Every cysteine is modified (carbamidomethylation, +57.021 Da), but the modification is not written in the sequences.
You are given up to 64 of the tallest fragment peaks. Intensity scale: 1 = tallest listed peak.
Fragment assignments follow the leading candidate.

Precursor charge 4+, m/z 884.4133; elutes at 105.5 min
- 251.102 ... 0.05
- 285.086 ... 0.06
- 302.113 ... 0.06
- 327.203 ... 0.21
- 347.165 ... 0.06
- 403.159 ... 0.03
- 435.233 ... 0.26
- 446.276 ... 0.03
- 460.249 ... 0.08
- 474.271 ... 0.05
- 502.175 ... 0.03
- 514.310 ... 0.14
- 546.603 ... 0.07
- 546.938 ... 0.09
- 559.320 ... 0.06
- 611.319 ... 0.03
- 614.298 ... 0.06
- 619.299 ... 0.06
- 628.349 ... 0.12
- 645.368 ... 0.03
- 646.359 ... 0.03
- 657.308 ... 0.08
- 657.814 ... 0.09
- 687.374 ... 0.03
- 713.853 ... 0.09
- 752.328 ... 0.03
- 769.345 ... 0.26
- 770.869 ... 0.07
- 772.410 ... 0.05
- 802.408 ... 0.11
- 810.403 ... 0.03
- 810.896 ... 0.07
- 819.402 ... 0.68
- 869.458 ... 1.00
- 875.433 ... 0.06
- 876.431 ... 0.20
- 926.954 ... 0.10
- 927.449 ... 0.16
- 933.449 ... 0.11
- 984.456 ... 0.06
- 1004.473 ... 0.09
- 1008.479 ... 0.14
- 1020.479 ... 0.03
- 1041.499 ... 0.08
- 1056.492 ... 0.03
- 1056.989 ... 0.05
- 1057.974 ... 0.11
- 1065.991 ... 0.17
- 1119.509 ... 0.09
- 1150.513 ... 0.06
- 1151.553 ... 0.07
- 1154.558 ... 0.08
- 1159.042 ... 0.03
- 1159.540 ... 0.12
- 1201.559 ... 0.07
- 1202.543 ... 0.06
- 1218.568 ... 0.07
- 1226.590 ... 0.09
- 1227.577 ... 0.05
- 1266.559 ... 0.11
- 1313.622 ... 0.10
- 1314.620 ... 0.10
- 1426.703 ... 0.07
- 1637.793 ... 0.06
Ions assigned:
| m/z | ion |
|---|---|
| 514.31 | y4 |
| 628.35 | y5 |
| 772.41 | y7 |
| 869.46 | y8 |
| 435.23 | y8²⁺ |
| 1041.50 | y10 |
| 1226.59 | y12 |
| 1313.62 | y13 |
| 657.31 | y13²⁺ |
| 1426.70 | y14 |
| 713.85 | y14²⁺ |
| 770.87 | y15²⁺ |
| 1637.79 | y16 |
| 819.40 | y16²⁺ |
| 546.60 | y16³⁺ |
| 876.43 | y17²⁺ |
| 926.95 | y18²⁺ |
| 1008.48 | y19²⁺ |
| 1065.99 | y20²⁺ |
| 1159.04 | y21²⁺ |
| 645.37 | b5 |
| 1218.57 | b10 |
| 611.32 | y5-NH3 |
| 1151.55 | y11-H2O |
| 810.40 | y16-H2O²⁺ |
| 810.90 | y16-NH3²⁺ |
| 1056.99 | y20-H2O²⁺ |
| 1150.51 | y21-NH3²⁺ |
| 1201.56 | b10-NH3 |
| 302.11 | internal WD |
| 403.16 | internal DTW |
| 546.94 | y16³⁺ M+1 |
| 657.81 | y13²⁺ M+1 |
| 927.45 | y18²⁺ M+1 |
| 1314.62 | y13 M+1 |
Ranking:
  (carb)-LNVFKNDQDTWDYTNPNLSGQGDPGSNPNKR 90%
  LNVFK(carb)NDQDTWDYTNPNLSGQGDPGSNPNKR 5%
The peaks do not settle the modification site.
Modifications: carbamylation on the N-terminus
Elemental formula: C150H224N46O54
Bonds covered: 16 of 30
Protein: Heterogeneous nuclear ribonucleoprotein L (HNRNPL, P14866)
Residues: 273-303
Precursor neutral mass: 3533.624 Da
Order not shown by the fragments: L1-K5, N6-T10, G20-Q21, G22-D23, G25-S26, P28-R31

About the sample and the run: Sample: Homo sapiens. Recorded for this sample: strain: LoVo. Protease used: trypsin. The fragmentation method was HCD.